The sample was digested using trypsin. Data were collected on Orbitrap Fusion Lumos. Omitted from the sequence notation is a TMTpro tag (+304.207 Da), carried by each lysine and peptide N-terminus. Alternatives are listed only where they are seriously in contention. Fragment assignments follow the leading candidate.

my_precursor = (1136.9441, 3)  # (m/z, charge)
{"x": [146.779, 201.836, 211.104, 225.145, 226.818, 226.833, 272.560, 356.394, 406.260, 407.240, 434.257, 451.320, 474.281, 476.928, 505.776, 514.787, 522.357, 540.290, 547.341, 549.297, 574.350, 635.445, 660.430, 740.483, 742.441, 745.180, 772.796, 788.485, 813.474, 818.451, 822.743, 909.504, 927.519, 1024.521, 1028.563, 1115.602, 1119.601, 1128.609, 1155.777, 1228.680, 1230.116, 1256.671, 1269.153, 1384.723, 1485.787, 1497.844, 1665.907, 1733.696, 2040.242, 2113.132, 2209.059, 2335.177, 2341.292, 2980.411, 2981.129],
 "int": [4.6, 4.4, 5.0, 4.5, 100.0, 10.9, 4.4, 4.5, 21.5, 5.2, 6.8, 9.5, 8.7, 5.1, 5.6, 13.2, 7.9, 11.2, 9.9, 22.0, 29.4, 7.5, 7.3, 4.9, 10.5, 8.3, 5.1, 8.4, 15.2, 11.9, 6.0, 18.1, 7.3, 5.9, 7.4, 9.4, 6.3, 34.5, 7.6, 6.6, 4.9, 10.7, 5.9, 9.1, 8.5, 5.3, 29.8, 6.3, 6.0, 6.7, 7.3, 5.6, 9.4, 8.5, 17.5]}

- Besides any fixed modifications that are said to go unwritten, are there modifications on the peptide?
  No modification to report.

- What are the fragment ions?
  y(3) +WIR 474.28
y(7) 818.45
y(10) +PNV 1128.61
y(11) +Q 1256.67
y(12) +Q 1384.72
y(15) +PAI 1665.91
b(1) +T 406.26
b(3) +PA 574.35
b(5) +PA 742.44
b(6) +A 813.47
b(7) +N 927.52
b(8) +T 1028.56
b(9) +S 1115.60
b(10) +I 1228.68
b(7)-H2O 909.50

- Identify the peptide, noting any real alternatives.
  TPAPAANTSISATQQPAIQQPNVSGTVWIR (prob. 0.99)

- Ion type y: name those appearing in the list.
  y3, y7, y10, y11, y12 and y15.

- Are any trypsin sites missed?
  Count: 0.

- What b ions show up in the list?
  b1, b3, b5, b6, b7, b8, b9 and b10.

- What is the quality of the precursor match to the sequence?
  Against the calculated m/z of 1136.9447, the error is -0.5 ppm.